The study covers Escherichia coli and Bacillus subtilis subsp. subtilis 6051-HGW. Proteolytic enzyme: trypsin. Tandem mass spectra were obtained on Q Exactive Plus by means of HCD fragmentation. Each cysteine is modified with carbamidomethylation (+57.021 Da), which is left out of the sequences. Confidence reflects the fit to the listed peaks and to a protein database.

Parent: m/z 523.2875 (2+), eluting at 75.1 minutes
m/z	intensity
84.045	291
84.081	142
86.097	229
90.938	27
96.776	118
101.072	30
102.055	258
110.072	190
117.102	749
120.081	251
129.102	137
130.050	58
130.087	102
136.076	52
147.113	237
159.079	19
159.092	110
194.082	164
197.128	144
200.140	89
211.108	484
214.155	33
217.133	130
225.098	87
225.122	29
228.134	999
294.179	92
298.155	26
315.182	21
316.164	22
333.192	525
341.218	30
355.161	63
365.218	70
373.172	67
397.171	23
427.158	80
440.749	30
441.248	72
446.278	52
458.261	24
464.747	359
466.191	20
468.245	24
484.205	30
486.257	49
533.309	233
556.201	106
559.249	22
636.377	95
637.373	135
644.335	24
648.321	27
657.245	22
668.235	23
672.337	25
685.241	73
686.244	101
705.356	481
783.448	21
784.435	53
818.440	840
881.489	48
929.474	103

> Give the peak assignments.
84.05 immonium Q-NH3, 84.08 immonium K-NH3, 86.10 immonium L/I, 101.07 immonium Q, 129.10 y1-H2O, 130.09 y1-NH3, 147.11 y1, 159.09 immonium W, 200.14 a2, 211.11 b2-NH3, 228.13 b2, 315.18 y2-H2O, 316.16 y2-NH3, 333.19 y2, 341.22 b3, 373.17 internal LGDS, 446.28 y3, 464.75 y8-H2O²⁺, 533.31 y4, 705.36 y6, 818.44 y7, 929.47 y8-NH3

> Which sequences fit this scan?
1. VQLGDSLWK (prob. 0.99)
Looks chimeric with: HSSDEEPFSALAFK [z=3] - 225.10 b2, 294.18 y2, 365.22 y3, 427.16 b4, 556.20 b5, 685.24 b6